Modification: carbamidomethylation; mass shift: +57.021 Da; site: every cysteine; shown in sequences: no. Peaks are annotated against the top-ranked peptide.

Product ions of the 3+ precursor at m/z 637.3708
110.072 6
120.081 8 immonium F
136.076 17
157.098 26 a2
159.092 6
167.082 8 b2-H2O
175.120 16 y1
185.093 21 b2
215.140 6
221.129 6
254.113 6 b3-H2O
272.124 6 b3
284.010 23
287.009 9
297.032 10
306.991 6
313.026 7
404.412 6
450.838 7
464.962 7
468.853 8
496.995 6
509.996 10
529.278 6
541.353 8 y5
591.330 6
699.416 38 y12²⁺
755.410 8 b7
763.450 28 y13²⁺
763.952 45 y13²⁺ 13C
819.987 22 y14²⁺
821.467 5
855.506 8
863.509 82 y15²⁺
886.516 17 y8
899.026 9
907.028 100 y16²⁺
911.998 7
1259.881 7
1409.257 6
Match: PSSLQELLRPTFPGVIR
Assignment confidence: 99%
Modified residues: none
Chemical formula: C87H144N24O24
Theoretical neutral mass: 1909.0785 Da
Backbone bonds with an ion: 9 of 16
From protein: UDP-glucose:glycoprotein glucosyltransferase 1 (UGGT1, Q9NYU2)
Organism: Homo sapiens
Measured neutral mass: 1909.091 Da
Order not fixed by the main ion series: E6-L7, L8-R9, P10-F12, P13-I16

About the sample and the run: The origin of the sample is Homo sapiens. Ions fragmented via HCD.